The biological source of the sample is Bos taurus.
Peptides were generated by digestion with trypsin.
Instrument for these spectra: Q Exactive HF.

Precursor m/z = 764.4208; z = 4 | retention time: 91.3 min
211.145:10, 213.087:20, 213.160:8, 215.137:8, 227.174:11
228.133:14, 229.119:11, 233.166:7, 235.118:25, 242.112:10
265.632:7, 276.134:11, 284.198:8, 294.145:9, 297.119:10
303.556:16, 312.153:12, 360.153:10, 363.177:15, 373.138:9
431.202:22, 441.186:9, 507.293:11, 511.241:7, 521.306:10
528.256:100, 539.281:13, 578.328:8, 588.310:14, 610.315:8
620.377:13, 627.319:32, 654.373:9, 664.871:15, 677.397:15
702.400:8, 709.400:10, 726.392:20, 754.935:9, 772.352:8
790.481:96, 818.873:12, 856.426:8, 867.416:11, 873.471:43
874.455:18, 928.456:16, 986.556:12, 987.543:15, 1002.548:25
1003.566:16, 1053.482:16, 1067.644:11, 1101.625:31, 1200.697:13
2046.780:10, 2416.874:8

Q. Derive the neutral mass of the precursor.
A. 3053.654 Da. Working: subtract the proton mass 1.00728 from the m/z, then multiply by 4.

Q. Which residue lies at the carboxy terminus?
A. Phenylalanine, symbol F.

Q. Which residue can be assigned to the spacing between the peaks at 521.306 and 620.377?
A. The difference is 99.071, which corresponds to valine (V), residue mass 99.068.

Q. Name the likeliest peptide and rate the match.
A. LPPNVVAVPDVVQAAADADILIFVVPHQF
Probability correct: 0.99
Other contenders: n/a

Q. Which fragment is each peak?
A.
- 294.145: y2
- 431.202: y3
- 528.256: y4
- 627.319: y5
- 726.392: y6
- 873.471: y7
- 986.556: y8
- 211.145: b2
- 521.306: b5
- 620.377: b6
- 790.481: b8
- 1002.548: b10
- 1101.625: b11
- 1200.697: b12
- 276.134: y2-H2O
- 856.426: y7-NH3
- 213.087: int(PD)
- 227.174: int(IL)
- 228.133: int(VQ)
- 229.119: int(DI)
- 235.118: int(PH)
- 312.153: int(VPD)
- 363.177: int(PHQ)
- 507.293: int(PPNVV)
- 539.281: int(PDVVQ)
- 578.328: int(PPNVVA)
- 610.315: int(PDVVQA)

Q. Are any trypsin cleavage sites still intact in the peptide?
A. The peptide contains none.

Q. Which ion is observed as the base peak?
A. For m/z 528.256, the assignment is y4: the last 4 residues (PHQF), charge 1+.